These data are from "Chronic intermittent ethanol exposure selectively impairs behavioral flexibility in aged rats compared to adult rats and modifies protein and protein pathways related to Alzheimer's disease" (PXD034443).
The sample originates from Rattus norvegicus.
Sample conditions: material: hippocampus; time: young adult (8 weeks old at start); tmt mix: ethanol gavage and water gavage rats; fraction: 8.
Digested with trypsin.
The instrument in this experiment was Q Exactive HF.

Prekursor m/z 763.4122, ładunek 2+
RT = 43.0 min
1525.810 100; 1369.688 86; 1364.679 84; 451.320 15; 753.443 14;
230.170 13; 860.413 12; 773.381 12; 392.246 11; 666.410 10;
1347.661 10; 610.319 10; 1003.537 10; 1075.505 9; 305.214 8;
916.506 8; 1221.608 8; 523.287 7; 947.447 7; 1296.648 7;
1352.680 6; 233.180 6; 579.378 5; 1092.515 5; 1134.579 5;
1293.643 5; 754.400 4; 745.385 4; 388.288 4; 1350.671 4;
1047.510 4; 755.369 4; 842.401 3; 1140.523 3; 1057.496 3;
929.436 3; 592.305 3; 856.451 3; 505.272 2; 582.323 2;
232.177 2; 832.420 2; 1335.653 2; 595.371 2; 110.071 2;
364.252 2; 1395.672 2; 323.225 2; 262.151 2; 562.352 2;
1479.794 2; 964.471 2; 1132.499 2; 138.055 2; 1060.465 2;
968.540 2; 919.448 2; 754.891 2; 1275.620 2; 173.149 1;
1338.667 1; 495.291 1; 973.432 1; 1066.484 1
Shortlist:
#1 [TMTpro]-SMSYSSQK[TMTpro] [0.99]
Mods: a TMTpro tag on the N-terminus and a TMTpro tag on K8
Calculated mass: 1524.8103 Da
Precursor mass error: -0.3 ppm
Share of listed intensity explained: 51%
Bond coverage: 7 of 7
Protein's organism: Rattus norvegicus
Precursor neutral mass: 1524.810 Da
Assigned peaks: 451.320 is y1+; 579.378 is y2+; 666.410 is y3+; 753.443 is y4+; 916.506 is y5+; 1003.537 is y6+; 1134.579 is y7+; 392.246 is b1+; 523.287 is b2+; 610.319 is b3+; 773.381 is b4+; 860.413 is b5+; 947.447 is b6+; 1075.505 is b7+; 562.352 is y2-NH3+; 505.272 is b2-H2O+; 592.305 is b3-H2O+; 755.369 is b4-H2O+; 842.401 is b5-H2O+; 929.436 is b6-H2O+; 1057.496 is b7-H2O+; 364.252 is a1+; 495.291 is a2+; 582.323 is a3+; 745.385 is a4+; 832.420 is a5+; 919.448 is a6+; 1047.510 is a7+; 754.400 is parent-H2O++; 1525.810 is parent+; 305.214 is whole tag